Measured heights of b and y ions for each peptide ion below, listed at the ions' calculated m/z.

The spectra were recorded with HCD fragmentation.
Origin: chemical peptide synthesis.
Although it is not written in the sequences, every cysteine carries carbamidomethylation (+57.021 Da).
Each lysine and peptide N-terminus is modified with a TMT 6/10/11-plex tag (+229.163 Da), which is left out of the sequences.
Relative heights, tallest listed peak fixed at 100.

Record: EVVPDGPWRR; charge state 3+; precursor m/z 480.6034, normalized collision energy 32
BEGIN PEAKS
175.119 / 9 = y1
307.680 / 2 = y4 2+
331.220 / 1 = y2
336.190 / 100 = y5 2+
359.213 / 6 = b1
442.230 / 2 = y7 2+
458.281 / 19 = b2
541.299 / 1 = y9 2+
557.350 / 19 = b3
633.346 / 2 = b9 2+
671.374 / 4 = y5
769.429 / 40 = b5
826.451 / 1 = b6
883.453 / 1 = y7
END PEAKS

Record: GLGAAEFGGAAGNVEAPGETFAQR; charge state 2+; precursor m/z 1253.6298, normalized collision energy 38
BEGIN PEAKS
175.119 / 40 = y1
287.192 / 54 = b1
303.178 / 11 = y2
374.215 / 6 = y3
400.276 / 44 = b2
457.297 / 54 = b3
521.283 / 16 = y4
528.334 / 76 = b4
599.371 / 60 = b5
622.331 / 46 = y5
728.414 / 100 = b6
751.373 / 6 = y6
808.395 / 7 = y7
875.482 / 32 = b7
905.448 / 82 = y8
932.504 / 26 = b8
976.485 / 77 = y9
989.525 / 35 = b9
1060.562 / 40 = b10
1105.527 / 23 = y10
1131.600 / 20 = b11
1188.621 / 6 = b12
1204.596 / 11 = y11
1302.664 / 31 = b13
1318.639 / 9 = y12
1375.660 / 20 = y13
1401.732 / 13 = b14
1446.697 / 16 = y14
1530.775 / 27 = b15
1574.756 / 9 = y16
1601.812 / 8 = b16
1631.777 / 18 = y17
1778.846 / 14 = y18
END PEAKS

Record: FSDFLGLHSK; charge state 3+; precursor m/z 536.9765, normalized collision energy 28
BEGIN PEAKS
300.687 / 98 = y3 2+
357.229 / 11 = y4 2+
376.276 / 22 = y1
377.239 / 2 = b1
385.740 / 22 = y5 2+
442.282 / 5 = y6 2+
463.308 / 100 = y2
515.816 / 34 = y7 2+
573.329 / 1 = y8 2+
573.811 / 38 = b8 2+
579.298 / 32 = b3
600.367 / 51 = y3
616.845 / 3 = y9 2+
617.327 / 12 = b9 2+
713.451 / 2 = y4
726.366 / 28 = b4
770.472 / 8 = y5
839.450 / 10 = b5
896.472 / 43 = b6
1009.556 / 37 = b7
END PEAKS

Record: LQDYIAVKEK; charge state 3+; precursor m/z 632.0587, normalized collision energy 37
BEGIN PEAKS
343.254 / 46 = b1
376.276 / 51 = y1
431.792 / 15 = y3 2+
471.313 / 21 = b2
481.326 / 22 = y4 2+
505.318 / 34 = y2
516.845 / 43 = y5 2+
573.387 / 12 = y6 2+
586.340 / 100 = b3
654.918 / 94 = y7 2+
695.429 / 19 = b8 2+
712.432 / 31 = y8 2+
749.403 / 29 = b4
759.950 / 15 = b9 2+
776.461 / 58 = y9 2+
862.487 / 26 = b5
933.524 / 25 = b6
961.645 / 11 = y4
1032.682 / 23 = y5
END PEAKS

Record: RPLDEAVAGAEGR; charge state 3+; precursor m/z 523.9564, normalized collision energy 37
BEGIN PEAKS
175.119 / 13 = y1
193.639 / 4 = b1 2+
232.140 / 47 = y2
298.708 / 3 = b3 2+
356.221 / 100 = b4 2+
361.183 / 5 = y3
386.271 / 5 = b1
420.742 / 40 = b5 2+
432.220 / 7 = y4
456.261 / 38 = b6 2+
489.242 / 43 = y5
505.795 / 32 = b7 2+
541.314 / 21 = b8 2+
560.279 / 78 = y6
569.825 / 43 = b9 2+
592.799 / 1 = y12 2+
596.408 / 1 = b3
605.343 / 22 = b10 2+
659.347 / 22 = y7
669.864 / 20 = b11 2+
698.375 / 5 = b12 2+
711.435 / 7 = b4
730.384 / 20 = y8
840.478 / 8 = b5
859.427 / 31 = y9
911.515 / 16 = b6
974.454 / 4 = y10
1010.583 / 5 = b7
1081.620 / 2 = b8
1138.642 / 3 = b9
1184.591 / 5 = y12
1209.679 / 1 = b10
END PEAKS

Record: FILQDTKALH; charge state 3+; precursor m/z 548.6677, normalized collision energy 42
BEGIN PEAKS
156.077 / 100 = y1
269.161 / 9 = y2
340.198 / 3 = y3
377.239 / 38 = b1
490.323 / 53 = b2
603.407 / 30 = b3
652.903 / 44 = b7 2+
688.421 / 24 = b8 2+
697.456 / 2 = y4
731.465 / 12 = b4
744.963 / 6 = b9 2+
798.503 / 3 = y5
846.492 / 17 = b5
913.530 / 3 = y6
947.540 / 2 = b6
END PEAKS

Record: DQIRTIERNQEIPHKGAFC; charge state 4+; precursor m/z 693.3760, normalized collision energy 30
BEGIN PEAKS
179.048 / 61 = y1
326.117 / 13 = y2
345.197 / 96 = b1
371.724 / 22 = b4 2+
414.577 / 4 = b8 3+
422.248 / 4 = b5 2+
452.591 / 9 = b9 3+
473.256 / 9 = b2
474.750 / 9 = y6 2+
478.790 / 4 = b6 2+
523.276 / 52 = y7 2+
538.292 / 100 = b11 3+
543.311 / 17 = b7 2+
562.630 / 9 = y12 3+
575.986 / 43 = b12 3+
579.818 / 13 = y8 2+
586.340 / 4 = b3
608.337 / 30 = b13 3+
621.362 / 9 = b8 2+
643.339 / 4 = y14 3+
654.024 / 17 = b14 3+
742.413 / 4 = b10 2+
766.749 / 9 = y17 3+
773.110 / 4 = b15 3+
806.934 / 26 = b11 2+
809.436 / 39 = y18 3+
811.433 / 22 = y5
815.796 / 9 = b17 3+
843.441 / 13 = y12 2+
863.476 / 9 = b12 2+
864.819 / 9 = b18 3+
948.492 / 9 = y6
980.532 / 9 = b14 2+
1015.028 / 4 = y15 2+
1045.545 / 30 = y7
END PEAKS

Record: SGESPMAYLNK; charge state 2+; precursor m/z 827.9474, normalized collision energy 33
BEGIN PEAKS
317.202 / 35 = b1
374.224 / 17 = b2
376.276 / 61 = y1
490.319 / 69 = y2
503.266 / 100 = b3
533.302 / 3 = y7 2+
576.818 / 2 = y8 2+
590.298 / 79 = b4
603.403 / 48 = y3
687.351 / 3 = b5
766.466 / 39 = y4
818.392 / 30 = b6
837.503 / 27 = y5
889.429 / 43 = b7
968.544 / 7 = y6
1052.492 / 33 = b8
1065.596 / 49 = y7
1152.628 / 25 = y8
1165.576 / 18 = b9
1279.619 / 13 = b10
1281.671 / 4 = y9
1338.693 / 9 = y10
END PEAKS